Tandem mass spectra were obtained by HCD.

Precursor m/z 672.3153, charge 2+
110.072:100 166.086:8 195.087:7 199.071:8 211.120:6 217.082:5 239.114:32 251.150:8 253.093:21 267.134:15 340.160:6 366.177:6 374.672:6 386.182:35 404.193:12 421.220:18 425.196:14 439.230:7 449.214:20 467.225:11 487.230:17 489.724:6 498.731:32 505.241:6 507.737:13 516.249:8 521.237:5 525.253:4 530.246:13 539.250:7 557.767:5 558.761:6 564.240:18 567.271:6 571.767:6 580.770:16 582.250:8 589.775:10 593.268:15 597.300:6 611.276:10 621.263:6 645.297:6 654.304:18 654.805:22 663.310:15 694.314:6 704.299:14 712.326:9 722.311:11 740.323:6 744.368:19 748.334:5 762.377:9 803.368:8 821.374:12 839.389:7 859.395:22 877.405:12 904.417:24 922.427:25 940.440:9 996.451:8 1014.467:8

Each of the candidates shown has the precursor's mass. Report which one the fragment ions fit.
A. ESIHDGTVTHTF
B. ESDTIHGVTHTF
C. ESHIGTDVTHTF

A fits best. b and y ion matches: 16 for A, 10 for B and 12 for C.

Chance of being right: 99%
Peak labels: Imm-H (110.072); y1 (166.086); b2-H2O (199.071); TH-CO internal (211.120); b2 (217.082); TH internal (239.114); IH internal (251.150); HD internal (253.093); y2 (267.134); THT internal (340.160); IHD internal (366.177); y3-H2O (386.182); y3 (404.193); a4 (439.230); b4-H2O (449.214); b4 (467.225); y4-H2O (487.230); y9-H2O²⁺ (498.731); y4 (505.241); y9²⁺ (507.737); b10-H2O²⁺ (530.246); b10²⁺ (539.250); b5-H2O (564.240); b11-H2O²⁺ (580.770); b5 (582.250); b11²⁺ (589.775); b6-H2O (621.263); parent-H2O²⁺ (663.310); a7 (712.326); b7-H2O (722.311); b7 (740.323); y7-H2O (744.368); y7 (762.377); b8-H2O (821.374); b8 (839.389); y8-H2O (859.395); y8 (877.405); b9-H2O (922.427); b9 (940.440); y9-H2O (996.451); y9 (1014.467)